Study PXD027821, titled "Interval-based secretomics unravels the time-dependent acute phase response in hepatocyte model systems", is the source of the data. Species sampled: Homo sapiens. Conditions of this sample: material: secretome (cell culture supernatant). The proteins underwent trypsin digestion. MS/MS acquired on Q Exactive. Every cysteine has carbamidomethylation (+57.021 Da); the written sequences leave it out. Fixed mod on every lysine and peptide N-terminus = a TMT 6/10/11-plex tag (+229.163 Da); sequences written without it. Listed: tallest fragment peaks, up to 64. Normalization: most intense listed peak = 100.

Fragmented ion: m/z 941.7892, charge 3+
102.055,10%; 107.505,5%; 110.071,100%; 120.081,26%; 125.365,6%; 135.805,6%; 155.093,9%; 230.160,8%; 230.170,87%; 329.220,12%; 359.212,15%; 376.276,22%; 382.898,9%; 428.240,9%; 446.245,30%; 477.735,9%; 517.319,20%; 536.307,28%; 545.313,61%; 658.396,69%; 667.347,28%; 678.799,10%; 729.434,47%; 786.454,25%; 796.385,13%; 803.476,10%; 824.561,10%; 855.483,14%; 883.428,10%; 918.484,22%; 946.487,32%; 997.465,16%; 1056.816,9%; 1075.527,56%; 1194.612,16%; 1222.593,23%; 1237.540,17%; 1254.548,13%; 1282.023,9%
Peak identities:
- imm E, 102.055
- imm H, 110.071
- imm F, 120.081
- intact tag, 230.170
- b1, 359.212
- y1, 376.276
- b2, 446.245
- a3, 517.319
- y2, 536.307
- b3, 545.313
- b4, 658.396
- y3, 667.347
- b5, 729.434
- b6, 786.454
- y4, 796.385
- y5, 883.428
- b7, 946.487
- y6, 997.465
- b8, 1075.527
- b9, 1222.593
- y8-NH3, 1237.540
Possible identities: {"ESVLAGCEFPLHQENSEMCK": "confident, 99%"}
Mods: only the fixed ones
Elemental formula: C114[13C]8H193N29[15N]2O39S3
Monoisotopic mass: 2822.3443 Da
Bond coverage: 15 of 19
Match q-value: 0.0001
Protein: Microsomal triglyceride transfer protein large subunit (MTTP, P55157)
Organism: Homo sapiens
Residues whose order the peaks leave open: P10-E14